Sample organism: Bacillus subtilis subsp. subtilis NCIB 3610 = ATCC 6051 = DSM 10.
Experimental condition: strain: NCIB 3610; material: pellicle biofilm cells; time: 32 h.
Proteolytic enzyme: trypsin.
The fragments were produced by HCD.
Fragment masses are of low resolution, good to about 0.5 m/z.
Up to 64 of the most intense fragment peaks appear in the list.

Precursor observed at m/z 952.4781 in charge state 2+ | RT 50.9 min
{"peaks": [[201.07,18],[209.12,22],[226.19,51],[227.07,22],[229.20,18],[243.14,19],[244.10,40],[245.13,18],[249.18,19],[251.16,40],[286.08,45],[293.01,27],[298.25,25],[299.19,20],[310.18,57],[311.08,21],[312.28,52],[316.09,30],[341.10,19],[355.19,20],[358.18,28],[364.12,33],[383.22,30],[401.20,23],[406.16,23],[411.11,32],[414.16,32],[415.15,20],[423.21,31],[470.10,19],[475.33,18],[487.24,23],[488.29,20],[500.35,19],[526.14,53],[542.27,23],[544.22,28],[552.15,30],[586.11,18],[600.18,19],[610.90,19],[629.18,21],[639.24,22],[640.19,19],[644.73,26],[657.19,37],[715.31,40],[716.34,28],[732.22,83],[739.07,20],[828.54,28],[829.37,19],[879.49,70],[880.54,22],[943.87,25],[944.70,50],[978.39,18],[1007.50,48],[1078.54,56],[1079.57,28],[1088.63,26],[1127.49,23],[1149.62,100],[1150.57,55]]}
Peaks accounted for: 310.18 y2 +YK | 423.21 y3 +L | 552.15 y4 +E | 715.31 y5 +Y | 828.54 y6 +L | 244.10 b2 +DK | 358.18 b3 +N | 487.24 b4 +E | 879.49 b14²⁺ | 406.16 y3-NH3 | 341.10 b3-NH3 | 470.10 b4-NH3
Proposed sequence: DKNEQYANILYELYK
Certainty: 0.65
Other contenders: DKNEQYANIIYELYK, probability 0.35
Precursor neutral mass: 1902.942 Da